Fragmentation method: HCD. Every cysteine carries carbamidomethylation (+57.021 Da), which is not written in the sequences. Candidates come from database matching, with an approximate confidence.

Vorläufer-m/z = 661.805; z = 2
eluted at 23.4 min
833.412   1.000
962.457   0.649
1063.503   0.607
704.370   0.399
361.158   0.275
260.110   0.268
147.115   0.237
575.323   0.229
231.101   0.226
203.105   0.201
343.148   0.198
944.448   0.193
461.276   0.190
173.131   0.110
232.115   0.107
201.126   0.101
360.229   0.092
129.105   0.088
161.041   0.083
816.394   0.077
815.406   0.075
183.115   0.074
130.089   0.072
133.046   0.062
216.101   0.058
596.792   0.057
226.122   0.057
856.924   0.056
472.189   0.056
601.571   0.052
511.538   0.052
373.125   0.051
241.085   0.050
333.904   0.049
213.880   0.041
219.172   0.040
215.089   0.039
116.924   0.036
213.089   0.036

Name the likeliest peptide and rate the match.
CVTEEENTNVK
Probability: 99%

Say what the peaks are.
833.412 [y7], 962.457 [y8], 1063.503 [y9], 704.370 [y6], 361.158 [b3], 260.110 [b2], 147.115 [y1], 575.323 [y5], 231.101 [internal TE], 203.105 [internal TE-28], 343.148 [b3-18], 944.448 [y8-18], 461.276 [y4], 173.131 [internal VT-28], 232.115 [a2], 201.126 [internal VT], 360.229 [y3], 129.105 [y1-18], 816.394 [y7-17], 815.406 [y7-18], 183.115 [internal VT-18], 130.089 [y1-17], 133.046 [a1], 216.101 [internal NT], 472.189 [b4-18], 213.089 [internal TE-18]

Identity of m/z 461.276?
Ion: y4. m/z: 461.276. Corresponds to the last 4 residues (TNVK), charge 1+.

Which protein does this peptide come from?
Ral GTPase-activating protein subunit alpha-2 (RALGAPA2, Q2PPJ7), residues 495 to 505.

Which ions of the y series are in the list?
y1, y3, y4, y5, y6, y7, y8 and y9.